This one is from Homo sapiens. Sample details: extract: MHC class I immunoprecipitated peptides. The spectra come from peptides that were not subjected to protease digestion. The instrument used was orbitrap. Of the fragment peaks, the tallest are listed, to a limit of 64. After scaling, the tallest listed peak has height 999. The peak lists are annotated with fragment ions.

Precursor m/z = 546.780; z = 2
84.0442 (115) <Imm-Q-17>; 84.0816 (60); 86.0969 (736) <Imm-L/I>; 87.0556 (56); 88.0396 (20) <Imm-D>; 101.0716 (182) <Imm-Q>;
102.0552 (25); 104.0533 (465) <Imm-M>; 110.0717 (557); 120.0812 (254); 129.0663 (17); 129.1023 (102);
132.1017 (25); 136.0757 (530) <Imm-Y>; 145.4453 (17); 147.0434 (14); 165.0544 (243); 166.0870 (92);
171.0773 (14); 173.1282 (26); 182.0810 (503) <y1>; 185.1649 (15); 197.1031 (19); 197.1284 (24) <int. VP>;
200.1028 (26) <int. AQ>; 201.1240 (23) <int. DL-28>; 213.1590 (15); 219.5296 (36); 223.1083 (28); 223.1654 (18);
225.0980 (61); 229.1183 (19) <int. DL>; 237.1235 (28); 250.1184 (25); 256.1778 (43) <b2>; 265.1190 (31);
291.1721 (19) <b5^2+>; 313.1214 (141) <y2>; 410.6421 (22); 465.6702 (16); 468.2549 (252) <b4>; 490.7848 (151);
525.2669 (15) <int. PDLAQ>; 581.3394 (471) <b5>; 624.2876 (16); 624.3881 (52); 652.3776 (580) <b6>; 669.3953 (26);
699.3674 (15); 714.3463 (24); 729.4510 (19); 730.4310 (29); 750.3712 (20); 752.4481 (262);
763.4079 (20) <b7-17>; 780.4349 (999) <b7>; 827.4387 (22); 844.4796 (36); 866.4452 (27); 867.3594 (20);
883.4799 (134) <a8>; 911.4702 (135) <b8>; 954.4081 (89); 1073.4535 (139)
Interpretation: RVPDLAQMY
Match probability: 0.99
Alternatives: nothing close
Calculated monoisotopic mass: 1091.5434 Da; Bond coverage: 6 of 8; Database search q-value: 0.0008; Neutral mass: 1091.545 Da; Residues the ladder does not order: R1-V2, P3-D4